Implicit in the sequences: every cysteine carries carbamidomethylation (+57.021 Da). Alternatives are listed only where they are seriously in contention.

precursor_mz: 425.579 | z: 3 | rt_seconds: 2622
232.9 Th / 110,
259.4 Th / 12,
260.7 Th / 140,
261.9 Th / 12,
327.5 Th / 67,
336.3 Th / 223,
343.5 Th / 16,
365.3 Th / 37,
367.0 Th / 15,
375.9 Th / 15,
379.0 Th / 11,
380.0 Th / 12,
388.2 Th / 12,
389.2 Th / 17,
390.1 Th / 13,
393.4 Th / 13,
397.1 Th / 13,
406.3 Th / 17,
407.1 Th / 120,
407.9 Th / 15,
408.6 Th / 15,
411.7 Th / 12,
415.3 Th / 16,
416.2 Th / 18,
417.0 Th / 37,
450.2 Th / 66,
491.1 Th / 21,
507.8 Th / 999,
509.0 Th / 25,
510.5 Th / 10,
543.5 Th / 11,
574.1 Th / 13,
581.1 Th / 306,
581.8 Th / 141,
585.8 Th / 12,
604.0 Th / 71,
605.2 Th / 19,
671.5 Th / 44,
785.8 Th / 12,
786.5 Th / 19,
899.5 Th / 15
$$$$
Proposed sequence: LFDIDPWKIK, probability 0.99
PTMs: none; Molecular formula: C63H95N13O15; Monoisotopic mass: 1273.7071 Da; Backbone bonds with an ion: 4 of 9; Source protein: Maltose phosphorylase (C8U37_102181, A0A2T5IQI5); Residues: 4-13; Taxon: Trichococcus patagoniensis; Order not shown by the fragments: I4-D5, P6-K10
Assigned peaks:
232.9	a2
336.3	y5(2+)
450.2	y7(2+)
507.8	y8(2+)
581.1	y9(2+)
604.0	b5
605.2	b5+i
671.5	y5

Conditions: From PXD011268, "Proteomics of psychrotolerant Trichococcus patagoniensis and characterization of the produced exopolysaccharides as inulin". The sample is from Trichococcus patagoniensis. Enzymatic digestion was performed using trypsin. The measurements used LTQ Orbitrap as the mass spectrometer and CID for fragmentation. Low-resolution MS/MS; allow 0.5 m/z on fragment masses.